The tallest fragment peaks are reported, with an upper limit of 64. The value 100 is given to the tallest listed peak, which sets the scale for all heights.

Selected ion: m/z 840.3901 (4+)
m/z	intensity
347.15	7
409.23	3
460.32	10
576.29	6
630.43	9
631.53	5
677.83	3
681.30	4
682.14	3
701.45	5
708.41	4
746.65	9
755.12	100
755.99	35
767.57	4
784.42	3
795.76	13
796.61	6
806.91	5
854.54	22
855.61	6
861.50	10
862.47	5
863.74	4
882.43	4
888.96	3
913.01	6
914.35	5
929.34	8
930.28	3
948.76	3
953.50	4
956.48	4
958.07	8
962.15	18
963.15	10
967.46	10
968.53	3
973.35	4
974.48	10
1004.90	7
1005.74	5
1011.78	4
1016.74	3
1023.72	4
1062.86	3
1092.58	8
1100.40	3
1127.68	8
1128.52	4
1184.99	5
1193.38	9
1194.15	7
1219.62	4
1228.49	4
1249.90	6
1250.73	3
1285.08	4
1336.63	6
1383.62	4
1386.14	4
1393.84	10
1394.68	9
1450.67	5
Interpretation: IPVVPHNEC(cam)SEVMSNMVSENMLC(cam)AGILGDR [0.99]
Modifications: carbamidomethylation on C9 and carbamidomethylation on C23 | Formula: C138H228N40O47S5 | Mass error: +0.9 ppm | Share of listed intensity explained: 19% | Backbone bonds with an ion: 10 of 29 | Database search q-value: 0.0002 | Protein: Vitamin K-dependent protein C (PROC, P04070) | Location: 365-394 | Observed mass: 3357.531 Da | Residues the ladder does not order: I1-M16, V17-E19, G28-R30
Peak identities: y4 at 460.32 | y8 at 861.50 | y9 at 974.48 | b25^2 at 1393.84 | b21^2 at 1193.38 | y6 at 630.43 | b20^2 at 1127.68 | y3 at 347.15 | b16^2 at 913.01 | y8 13C at 862.47 | y7 at 701.45 | y6 13C at 631.53 | y11 at 1219.62

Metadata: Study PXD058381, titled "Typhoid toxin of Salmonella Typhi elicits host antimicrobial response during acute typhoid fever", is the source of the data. Taxon: Homo sapiens. Plasma immunodepleted of 14 abundant proteins (MARS-14), acetone precipitated, S-Trap trypsin digestion; nanoLC (125 min gradient, C18) on Orbitrap Elite, label-free quantification with MaxQuant. Sample details: material: blood plasma, immunodepleted of 14 abundant proteins. The protein sample was treated with trypsin for digestion. Setup: LTQ Orbitrap Elite, CID. The fragment scans are low resolution (about ±0.5 m/z).